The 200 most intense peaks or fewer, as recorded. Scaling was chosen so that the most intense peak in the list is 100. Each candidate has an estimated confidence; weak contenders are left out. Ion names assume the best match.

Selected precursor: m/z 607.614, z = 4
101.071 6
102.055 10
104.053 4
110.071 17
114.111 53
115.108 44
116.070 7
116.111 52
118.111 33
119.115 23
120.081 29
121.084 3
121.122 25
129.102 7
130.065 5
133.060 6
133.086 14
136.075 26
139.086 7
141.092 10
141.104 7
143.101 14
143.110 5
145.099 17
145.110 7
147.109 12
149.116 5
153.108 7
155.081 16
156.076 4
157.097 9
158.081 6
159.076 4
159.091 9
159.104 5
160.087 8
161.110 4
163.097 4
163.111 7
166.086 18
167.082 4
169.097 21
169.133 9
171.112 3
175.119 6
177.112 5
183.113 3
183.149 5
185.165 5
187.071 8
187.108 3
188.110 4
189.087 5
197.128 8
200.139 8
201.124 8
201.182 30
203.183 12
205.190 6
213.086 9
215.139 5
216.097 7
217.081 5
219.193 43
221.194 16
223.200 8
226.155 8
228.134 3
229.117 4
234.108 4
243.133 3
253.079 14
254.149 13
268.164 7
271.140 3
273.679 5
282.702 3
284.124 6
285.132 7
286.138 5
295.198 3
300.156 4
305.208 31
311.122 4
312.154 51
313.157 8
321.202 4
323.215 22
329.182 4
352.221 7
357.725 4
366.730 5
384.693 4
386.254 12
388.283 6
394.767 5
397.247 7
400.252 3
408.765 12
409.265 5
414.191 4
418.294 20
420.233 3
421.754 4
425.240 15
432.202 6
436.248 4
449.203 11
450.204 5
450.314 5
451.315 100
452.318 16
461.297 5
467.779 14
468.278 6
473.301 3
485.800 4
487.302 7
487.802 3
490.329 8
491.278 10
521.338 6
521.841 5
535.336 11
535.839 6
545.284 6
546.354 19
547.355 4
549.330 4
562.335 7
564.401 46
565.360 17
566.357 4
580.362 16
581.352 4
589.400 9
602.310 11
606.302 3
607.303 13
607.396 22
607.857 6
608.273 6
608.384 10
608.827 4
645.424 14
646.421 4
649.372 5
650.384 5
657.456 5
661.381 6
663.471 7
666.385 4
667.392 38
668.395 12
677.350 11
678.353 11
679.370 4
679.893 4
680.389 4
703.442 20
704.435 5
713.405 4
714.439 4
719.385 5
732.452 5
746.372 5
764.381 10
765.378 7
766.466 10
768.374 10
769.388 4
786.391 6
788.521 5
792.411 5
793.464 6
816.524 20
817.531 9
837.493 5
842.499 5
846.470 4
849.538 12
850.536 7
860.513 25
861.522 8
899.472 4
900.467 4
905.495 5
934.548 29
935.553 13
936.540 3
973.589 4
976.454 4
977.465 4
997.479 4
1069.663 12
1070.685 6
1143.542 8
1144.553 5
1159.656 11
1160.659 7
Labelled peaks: 451.315: y1, 580.362: y2, 667.392: y3, 766.466: y4, 837.493: y5, 934.548: y6, 467.779: y6²⁺, 679.893: y10²⁺, 490.329: b2, 589.400: b3, 295.198: b3²⁺, 703.442: b4, 352.221: b4²⁺, 816.524: b5, 408.765: b5²⁺, 485.800: b7²⁺, 1069.663: b8, 535.336: b8²⁺, 649.372: y3-H2O, 473.301: b2-NH3, 400.252: b5-NH3²⁺, 254.149: PGV internal, 268.164: LPG internal, 271.140: GVN internal, 312.154: PVD internal, 425.240: PVDL internal, 102.055: imm(E), 114.111: reporter ion, 115.108: reporter ion, 116.111: reporter ion, 118.111: reporter ion, 119.115: reporter ion, 121.122: reporter ion, 313.157: PVD internal iso1, 409.265: b5²⁺ iso1, 452.318: y1 iso1, 468.278: y6²⁺ iso1, 535.839: b8²⁺ iso1, 668.395: y3 iso1, 680.389: y10²⁺ iso1, 817.531: b5 iso1, 935.553: y6 iso1
Ranked matches:
- K(+304.21)GVNLPGVPVDLPAVSEK(+304.21), strong
Chemical formula: C96[13C]14H187N27[15N]2O31
Calculated monoisotopic mass: 2426.4358 Da
Order not shown by the fragments: K1-G2, P6-G7, P9-L12

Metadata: Derived from Penaeus vannamei. Conditions of this sample: material: hepatopancreas; treatment: white spot syndrome virus infection; time: 12 h post infection. Proteins were proteolysed with trypsin. Run on Q Exactive HF.